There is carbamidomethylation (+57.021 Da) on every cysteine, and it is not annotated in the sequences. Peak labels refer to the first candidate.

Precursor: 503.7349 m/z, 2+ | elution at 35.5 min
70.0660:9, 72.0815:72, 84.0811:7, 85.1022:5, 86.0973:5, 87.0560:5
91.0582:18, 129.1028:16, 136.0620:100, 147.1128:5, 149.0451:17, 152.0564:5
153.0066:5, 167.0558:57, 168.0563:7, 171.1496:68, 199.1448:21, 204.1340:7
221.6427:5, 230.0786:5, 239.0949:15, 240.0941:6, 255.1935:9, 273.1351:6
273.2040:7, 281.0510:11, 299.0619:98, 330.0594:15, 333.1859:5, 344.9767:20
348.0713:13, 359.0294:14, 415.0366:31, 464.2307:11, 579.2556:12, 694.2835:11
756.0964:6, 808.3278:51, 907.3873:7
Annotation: 333.19 [y3+], 464.23 [y4+], 579.26 [y5+], 694.28 [y6+], 808.33 [y7+], 907.39 [y8+], 199.14 [b2+], 171.15 [a2+], 72.08 [imm. V], 87.06 [imm. N]
Proposed peptide: VVNDDMTGR
Posterior probability: 99%
Alternative assignments: -
Modifications: none
Calculated mass: 1005.4549 Da
Error: +0.3 ppm
Intensity explained: 33%
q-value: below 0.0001

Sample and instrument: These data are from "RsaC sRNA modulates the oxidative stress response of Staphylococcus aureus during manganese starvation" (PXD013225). Derived from Staphylococcus aureus. Sample conditions: material: cytoplasmic proteins; method: label-free nanoLC-MS/MS. Enzymatic digestion was performed using trypsin.